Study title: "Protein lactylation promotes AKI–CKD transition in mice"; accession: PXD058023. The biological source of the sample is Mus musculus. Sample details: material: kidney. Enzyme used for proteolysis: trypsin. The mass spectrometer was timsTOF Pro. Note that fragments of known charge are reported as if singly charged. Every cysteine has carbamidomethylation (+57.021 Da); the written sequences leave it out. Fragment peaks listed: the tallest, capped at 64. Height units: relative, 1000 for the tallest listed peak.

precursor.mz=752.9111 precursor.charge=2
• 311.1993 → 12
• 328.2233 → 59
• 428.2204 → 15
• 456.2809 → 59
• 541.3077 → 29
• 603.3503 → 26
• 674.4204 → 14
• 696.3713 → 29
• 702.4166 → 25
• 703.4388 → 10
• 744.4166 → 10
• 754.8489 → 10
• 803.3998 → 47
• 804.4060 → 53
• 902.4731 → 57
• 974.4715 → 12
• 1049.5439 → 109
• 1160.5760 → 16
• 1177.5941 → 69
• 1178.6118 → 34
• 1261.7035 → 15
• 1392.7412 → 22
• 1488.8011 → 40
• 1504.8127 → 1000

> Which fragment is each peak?
1504.8127 is prec, 1049.5439 is y9, 1177.5941 is y10, 328.2233 is b2, 456.2809 is b3, 902.4731 is y8, 803.3998 is y7, 696.3713 is y11²⁺, 541.3077 is y5, 603.3503 is b4, 702.4166 is b5, 1160.5760 is y10-NH3, 428.2204 is y4, 674.4204 is a5, 311.1993 is b2-NH3

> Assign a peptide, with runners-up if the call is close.
LK[hydroxyisobutyryl]QFVFDLHSGK
Assignment confidence: probable
Other candidates: none in contention

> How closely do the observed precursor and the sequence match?
Taking 752.9116 as the calculated m/z, the error equals -0.6 ppm.

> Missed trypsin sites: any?
None.